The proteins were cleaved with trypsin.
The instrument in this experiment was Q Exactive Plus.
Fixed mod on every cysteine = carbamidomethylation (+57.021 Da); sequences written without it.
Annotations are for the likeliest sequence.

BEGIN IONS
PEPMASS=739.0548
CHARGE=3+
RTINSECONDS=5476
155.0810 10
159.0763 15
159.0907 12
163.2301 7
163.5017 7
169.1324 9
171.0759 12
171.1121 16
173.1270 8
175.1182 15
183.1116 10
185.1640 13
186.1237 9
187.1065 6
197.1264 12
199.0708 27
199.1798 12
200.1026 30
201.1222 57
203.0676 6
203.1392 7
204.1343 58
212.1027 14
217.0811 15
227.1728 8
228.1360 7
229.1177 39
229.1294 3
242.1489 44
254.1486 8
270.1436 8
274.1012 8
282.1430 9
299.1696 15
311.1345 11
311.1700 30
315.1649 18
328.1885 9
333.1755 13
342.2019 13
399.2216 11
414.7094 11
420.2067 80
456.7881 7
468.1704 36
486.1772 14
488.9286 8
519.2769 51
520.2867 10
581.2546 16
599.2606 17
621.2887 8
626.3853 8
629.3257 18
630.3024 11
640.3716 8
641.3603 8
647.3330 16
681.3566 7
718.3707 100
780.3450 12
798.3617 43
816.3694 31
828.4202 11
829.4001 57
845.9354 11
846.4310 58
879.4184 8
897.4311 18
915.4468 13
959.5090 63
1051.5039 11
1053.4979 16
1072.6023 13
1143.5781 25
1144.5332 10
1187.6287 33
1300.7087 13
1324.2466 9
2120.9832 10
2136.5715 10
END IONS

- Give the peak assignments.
  204.1343 y_2, 333.1755 y_3, 420.2067 y_4, 519.2769 y_5, 647.3330 y_6, 718.3707 y_7, 846.4310 y_8, 959.5090 y_9, 1072.6023 y_10, 1187.6287 y_11, 1300.7087 y_12, 217.0811 b_2, 816.3694 b_8, 915.4468 b_9, 186.1237 y_2-H2O, 187.1065 y_2-NH3, 315.1649 y_3-H2O, 629.3257 y_6-H2O, 630.3024 y_6-NH3, 828.4202 y_8-H2O, 829.4001 y_8-NH3, 414.7094 y_8-H2O^2, 199.0708 b_2-H2O, 486.1772 b_5-H2O, 599.2606 b_6-H2O, 798.3617 b_8-H2O, 897.4311 b_9-H2O, 159.0763 internal GT, 171.1121 internal AV, 199.1798 internal IL-CO, 200.1026 internal QA, 201.1222 internal LD-CO, 227.1728 internal IL, 228.1360 internal QV, 229.1177 internal LD, 242.1489 internal LQ, 274.1012 internal SEG, 299.1696 internal QAV, 328.1885 internal VLD, 342.2019 internal LDI, 399.2216 internal AVLD

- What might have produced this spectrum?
  - ESEGTLQAVLDILQAQVSEGK | near certain